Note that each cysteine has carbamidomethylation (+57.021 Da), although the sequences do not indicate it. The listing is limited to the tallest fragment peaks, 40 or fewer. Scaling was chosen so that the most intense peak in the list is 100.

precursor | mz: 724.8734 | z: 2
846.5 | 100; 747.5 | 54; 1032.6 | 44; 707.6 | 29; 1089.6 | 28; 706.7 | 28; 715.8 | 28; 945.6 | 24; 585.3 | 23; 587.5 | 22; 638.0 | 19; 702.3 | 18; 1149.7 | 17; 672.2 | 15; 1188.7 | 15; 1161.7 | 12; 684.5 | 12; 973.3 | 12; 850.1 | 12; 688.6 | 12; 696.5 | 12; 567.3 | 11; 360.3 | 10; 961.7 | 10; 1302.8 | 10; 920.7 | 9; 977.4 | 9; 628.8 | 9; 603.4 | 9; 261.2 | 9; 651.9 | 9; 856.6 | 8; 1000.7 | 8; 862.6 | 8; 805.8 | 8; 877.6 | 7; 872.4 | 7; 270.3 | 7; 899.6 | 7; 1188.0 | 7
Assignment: SSIESVVCNIVNK
Confidence: firm
Calculated monoisotopic mass: 1447.7341 Da | Bond coverage: 10 of 12 | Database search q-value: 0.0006 | Organism: Staphylococcus aureus | Neutral mass: 1447.732 Da
Explained peaks:
y2 261.2
b3-18 270.3
y3 360.3
y5 587.5
b6 603.4
y11^2+ 638.0
b7-18 684.5
b7 702.3
parent-18^2+ 715.8
y6 747.5
y7 846.5
b8 862.6
y8 945.6
y9 1032.6
b10 1089.6
y10 1161.7
b11 1188.7
b12 1302.8

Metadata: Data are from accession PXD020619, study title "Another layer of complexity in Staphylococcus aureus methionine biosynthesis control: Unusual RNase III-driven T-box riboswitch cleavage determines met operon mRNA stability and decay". The sample was sourced from Staphylococcus aureus subsp. aureus str. Newman. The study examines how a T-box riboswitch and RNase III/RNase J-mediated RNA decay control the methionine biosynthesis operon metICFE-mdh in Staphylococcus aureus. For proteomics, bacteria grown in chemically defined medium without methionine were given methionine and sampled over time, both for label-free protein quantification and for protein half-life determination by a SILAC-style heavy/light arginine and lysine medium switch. Conditions of this sample: strain: Newman; material: cells; medium: chemically defined medium without methionine; treatment: methionine addition after methionine deprivation; dose: 10 mM methionine. Proteins were subjected to digestion with trypsin. Fragment masses are of low resolution, good to about 0.5 m/z.